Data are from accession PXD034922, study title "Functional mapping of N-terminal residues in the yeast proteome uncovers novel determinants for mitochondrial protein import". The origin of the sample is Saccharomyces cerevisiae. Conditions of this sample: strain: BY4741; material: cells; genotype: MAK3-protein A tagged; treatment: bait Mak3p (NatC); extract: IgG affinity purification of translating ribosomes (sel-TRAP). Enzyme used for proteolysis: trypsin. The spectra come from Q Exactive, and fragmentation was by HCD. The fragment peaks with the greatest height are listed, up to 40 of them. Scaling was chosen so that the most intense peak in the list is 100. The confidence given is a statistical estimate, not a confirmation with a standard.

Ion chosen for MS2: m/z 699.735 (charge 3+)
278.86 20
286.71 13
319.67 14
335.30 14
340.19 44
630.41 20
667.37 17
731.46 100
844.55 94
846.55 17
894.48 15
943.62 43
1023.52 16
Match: VDLPEILNEMVITSGLILK
Estimated probability: 90%
Alternatives: none
Chemical formula: C95H165N21O29S | Theoretical neutral mass: 2096.1803 Da | Matched intensity: 82% | Bonds covered: 7 of 18 | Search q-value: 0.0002 | From protein: Protein CFT1 (CFT1, Q06632) | Protein positions: 693-711 | Measured neutral mass: 2096.183 Da | Residues the ladder does not order: V1-I6, L7-N8, S14-K19
Peak labels:
278.86 20 ?
286.71 13 ?
319.67 14 ?
335.30 14 ?
340.19 44 internal-LPE
630.41 20 y_6
667.37 17 b_6
731.46 100 y_7
844.55 94 y_8
846.55 17 ?
894.48 15 b_8
943.62 43 y_9
1023.52 16 b_9